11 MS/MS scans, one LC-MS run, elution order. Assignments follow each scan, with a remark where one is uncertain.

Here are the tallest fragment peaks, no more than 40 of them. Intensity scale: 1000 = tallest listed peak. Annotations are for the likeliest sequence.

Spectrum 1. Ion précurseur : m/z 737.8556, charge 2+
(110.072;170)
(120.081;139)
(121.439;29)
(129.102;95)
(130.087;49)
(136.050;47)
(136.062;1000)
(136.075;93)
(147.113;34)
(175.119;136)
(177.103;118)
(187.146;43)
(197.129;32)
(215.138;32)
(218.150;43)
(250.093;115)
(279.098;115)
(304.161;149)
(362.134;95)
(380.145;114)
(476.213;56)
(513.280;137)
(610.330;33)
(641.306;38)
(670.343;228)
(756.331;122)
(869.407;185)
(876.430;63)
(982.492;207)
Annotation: {"immonium H": 110.072, "immonium Y": 136.075, "y1": 175.119, "b2": 279.098, "y2": 304.161, "b3-H2O": 362.134, "b3": 380.145, "y5": 641.306, "y6": 756.331, "y7": 869.407, "y8": 982.492}
Best candidate: YDTIIIDEAHER
Confidence in the match: 90%
Competing matches: none close
Modifications: none; Stretches of unproven order: Y1-D2, E8-H10

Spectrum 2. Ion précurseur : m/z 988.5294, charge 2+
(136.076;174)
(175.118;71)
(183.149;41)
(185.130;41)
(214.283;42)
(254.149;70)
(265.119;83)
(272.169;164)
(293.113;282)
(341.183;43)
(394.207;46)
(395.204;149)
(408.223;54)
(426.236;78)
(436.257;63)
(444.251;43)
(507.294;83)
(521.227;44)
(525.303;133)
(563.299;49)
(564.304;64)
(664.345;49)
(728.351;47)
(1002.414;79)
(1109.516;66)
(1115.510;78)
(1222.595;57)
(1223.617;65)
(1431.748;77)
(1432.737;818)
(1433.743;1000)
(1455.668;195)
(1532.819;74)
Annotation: {"immonium Y": 136.076, "y1": 175.118, "y2": 272.169, "b5-H2O": 507.294, "y5": 563.299, "y6": 664.345, "y15-H2O": 1433.743}
Best candidate: TRVPAGAVGVAGEFTGAYPR
Confidence in the match: 30%
Competing matches: N[+0.9840]AGAAYAVLYDLLPAVTPR, probability 10%; anything else, probability 60%

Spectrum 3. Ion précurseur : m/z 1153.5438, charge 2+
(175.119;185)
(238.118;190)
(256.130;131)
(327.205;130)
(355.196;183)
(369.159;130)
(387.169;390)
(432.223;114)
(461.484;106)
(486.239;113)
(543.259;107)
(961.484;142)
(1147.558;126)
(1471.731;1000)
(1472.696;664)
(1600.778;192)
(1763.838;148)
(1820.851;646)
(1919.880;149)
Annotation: {"y1": 175.119, "int PSA-H2O": 238.118, "int PSA": 256.130, "int PSAV": 355.196, "b4-H2O": 369.159, "b4": 387.169, "y3": 432.223, "b5": 486.239, "b6": 543.259, "y8": 961.484, "y10": 1147.558, "y13": 1471.731, "y14": 1600.778, "y15": 1763.838, "y16": 1820.851}
Best candidate: MPSAVGYQ[+0.9840]PNLADEMGVLQER
Confidence in the match: 65%
Competing matches: MPSAVGYQPN[+0.9840]LADEMGVLQER, probability 20%

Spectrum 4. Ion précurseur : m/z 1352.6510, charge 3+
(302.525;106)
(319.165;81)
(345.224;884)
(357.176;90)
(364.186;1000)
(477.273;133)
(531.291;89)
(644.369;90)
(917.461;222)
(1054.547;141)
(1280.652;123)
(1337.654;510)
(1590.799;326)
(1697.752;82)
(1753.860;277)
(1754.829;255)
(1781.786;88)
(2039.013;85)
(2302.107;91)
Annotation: {"y3": 345.224, "int LQD": 357.176, "b3": 364.186, "b4": 477.273, "y5": 531.291, "y6": 644.369, "y9": 1054.547, "y11": 1280.652, "y12": 1337.654, "y15": 1590.799, "b32-NH3^2": 1697.752, "y16": 1753.860, "y19": 2039.013, "b22": 2302.107}
Best candidate: TYVLQDADGQTIESHSISAGLDYPGVGPEHSWLADIGR at M+1
Confidence in the match: 75%
Competing matches: TYVLQDADGQ[+0.9840]TIESHSISAGLDYPGVGPEHSWLADIGR, probability 5%; TYVLQ[+0.9840]DADGQTIESHSISAGLDYPGVGPEHSWLADIGR, probability 5%

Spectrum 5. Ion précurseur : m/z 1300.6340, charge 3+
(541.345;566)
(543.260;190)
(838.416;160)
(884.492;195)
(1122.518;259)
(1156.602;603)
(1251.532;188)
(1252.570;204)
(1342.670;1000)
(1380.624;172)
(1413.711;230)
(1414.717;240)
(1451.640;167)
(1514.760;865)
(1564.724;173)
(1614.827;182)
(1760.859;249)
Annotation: {"y5": 541.345, "b5": 543.260, "y10": 884.492, "b10": 1122.518, "y14": 1156.602, "y16": 1342.670, "y17": 1413.711, "y17 iso1": 1414.717, "y18": 1514.760, "y20": 1760.859}
Best candidate: RAAEDHAEEIEQALTGADMVFVTAGEGGGTGTGGAPVVAR at M+2
Confidence in the match: 40%
Competing matches: RAAEDHAEEIEQ[+0.9840]ALTGADMVFVTAGEGGGTGTGGAPVVAR at M+1, probability 15%; anything else, probability 45%

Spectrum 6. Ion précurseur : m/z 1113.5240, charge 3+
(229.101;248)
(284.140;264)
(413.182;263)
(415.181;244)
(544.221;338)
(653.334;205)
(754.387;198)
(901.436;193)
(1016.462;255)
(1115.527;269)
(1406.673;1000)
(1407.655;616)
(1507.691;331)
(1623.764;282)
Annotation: {"b2": 229.101, "int PW": 284.140, "int PWE": 413.182, "b3": 415.181, "b4": 544.221, "y5": 653.334, "y6": 754.387, "y7": 901.436, "y8": 1016.462, "y9": 1115.527, "y12": 1406.673, "y13": 1507.691}
Best candidate: MPWELDGQTVALNM[+15.9949]IDTPGHVDFTYEVSR at M+1
Confidence in the match: 85%
Competing matches: anything else, probability 15%
Modifications: oxidation on M14; Stretches of unproven order: M1-P2, L5-D16, P18-H20, Y25-R29

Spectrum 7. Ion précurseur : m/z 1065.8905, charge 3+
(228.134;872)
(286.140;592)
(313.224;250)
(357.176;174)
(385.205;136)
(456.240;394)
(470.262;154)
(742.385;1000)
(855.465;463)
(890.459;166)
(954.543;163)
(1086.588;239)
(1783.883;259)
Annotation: {"b3": 228.134, "int GID": 286.140, "int VEGA": 357.176, "int VGID": 385.205, "b5": 456.240, "y7": 742.385, "y8": 855.465, "y9": 954.543, "y16": 1783.883}
Best candidate: AVGIDLGTTN[+0.9840]SVIAVWEAGEEKVIPNVEGAR
Confidence in the match: 45%
Competing matches: AVGIDLGTTNSVIAVWEAGEEKVIPNVEGAR at M+1, probability 15%; anything else, probability 40%

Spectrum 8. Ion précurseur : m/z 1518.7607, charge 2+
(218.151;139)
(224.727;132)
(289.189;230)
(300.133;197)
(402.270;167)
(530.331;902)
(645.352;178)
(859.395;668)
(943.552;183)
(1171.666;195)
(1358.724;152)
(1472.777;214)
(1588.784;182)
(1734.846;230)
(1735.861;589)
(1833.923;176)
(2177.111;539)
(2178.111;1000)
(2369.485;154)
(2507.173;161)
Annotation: {"y2": 218.151, "y3": 289.189, "b3-H2O": 300.133, "y4": 402.270, "y6": 530.331, "y7": 645.352, "b9": 859.395, "y10": 943.552, "y12": 1171.666, "y15": 1472.777, "y17": 1734.846, "y17 iso1": 1735.861, "y18": 1833.923, "y21": 2177.111, "y21 iso1": 2178.111}
Best candidate: VSMELGGNAPFVVFDDADLDKAVDGALAAK at M+1
Confidence in the match: 90%
Competing matches: none close
Modifications: none; Stretches of unproven order: V1-A9, P10-V12, F14-D15, D16-D18, L19-D20, K21-V23, G25-A26, A29-K30

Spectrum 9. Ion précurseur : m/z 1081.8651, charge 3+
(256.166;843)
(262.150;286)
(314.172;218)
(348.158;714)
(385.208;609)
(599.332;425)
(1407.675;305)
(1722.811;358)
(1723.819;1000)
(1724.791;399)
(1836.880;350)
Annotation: {"b3": 256.166, "y2": 262.150, "int LAE": 314.172, "int AEF": 348.158, "b4": 385.208, "y5": 599.332, "y12": 1407.675, "y15": 1722.811, "y15 iso1": 1723.819}
Best candidate: ALAEFLFDDEAALISLDMSEFGEKHTVSR at M+2
Confidence in the match: 60%
Competing matches: anything else, probability 40%

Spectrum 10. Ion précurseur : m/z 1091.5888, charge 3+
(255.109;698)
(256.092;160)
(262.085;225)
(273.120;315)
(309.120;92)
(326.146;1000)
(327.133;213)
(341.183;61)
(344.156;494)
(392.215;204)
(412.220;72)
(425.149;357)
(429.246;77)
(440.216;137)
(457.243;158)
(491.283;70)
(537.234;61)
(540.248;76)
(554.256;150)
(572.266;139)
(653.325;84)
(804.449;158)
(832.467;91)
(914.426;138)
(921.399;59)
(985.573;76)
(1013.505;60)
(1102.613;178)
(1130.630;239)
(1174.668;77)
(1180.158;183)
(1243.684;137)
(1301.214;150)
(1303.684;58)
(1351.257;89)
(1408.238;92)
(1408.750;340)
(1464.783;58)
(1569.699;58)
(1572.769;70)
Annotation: {"b3-H2O": 255.109, "b3-NH3": 256.092, "b3": 273.120, "b4-H2O": 326.146, "b4-NH3": 327.133, "b4": 344.156, "a5": 429.246, "b5-NH3": 440.216, "b5": 457.243, "b6-H2O": 554.256, "b6": 572.266, "b7-H2O": 653.325, "y8": 832.467, "b10": 914.426, "b11": 1013.505, "y24^2": 1243.684, "y25^2": 1301.214, "b26-H2O^2": 1303.684, "y27^2": 1408.238, "y27^2 iso1": 1408.750, "y28^2": 1464.783}
Best candidate: NGTAIDVDGAVSIAEEIGYPVLVRPSFVLGGR at M+1
Confidence in the match: 90%
Competing matches: none close
Modifications: none; Stretches of unproven order: N1-T3, G9-A10, S12-R24, P25-R32

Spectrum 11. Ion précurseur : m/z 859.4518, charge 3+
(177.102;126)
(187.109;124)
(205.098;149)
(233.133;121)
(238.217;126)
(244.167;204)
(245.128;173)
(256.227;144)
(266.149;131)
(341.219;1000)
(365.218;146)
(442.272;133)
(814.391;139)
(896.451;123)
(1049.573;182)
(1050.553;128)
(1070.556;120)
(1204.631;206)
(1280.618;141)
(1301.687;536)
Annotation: {"y2": 244.167, "y3": 341.219, "y4": 442.272, "b8": 814.391, "y9": 1049.573}
Best candidate: TGQVDEALLAALLDDPYYALTPPK at M+2
Confidence in the match: 60%
Competing matches: anything else, probability 40%

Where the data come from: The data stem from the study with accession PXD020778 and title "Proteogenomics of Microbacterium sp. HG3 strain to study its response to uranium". Biological source: Microbacterium sp. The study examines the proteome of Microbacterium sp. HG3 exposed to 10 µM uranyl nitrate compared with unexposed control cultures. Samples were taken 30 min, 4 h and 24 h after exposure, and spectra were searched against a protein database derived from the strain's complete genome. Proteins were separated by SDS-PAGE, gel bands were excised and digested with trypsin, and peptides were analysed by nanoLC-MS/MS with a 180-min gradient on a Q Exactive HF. Recorded for this sample: strain: HG3. The enzyme used for digestion was trypsin. The spectra were recorded on Q Exactive HF.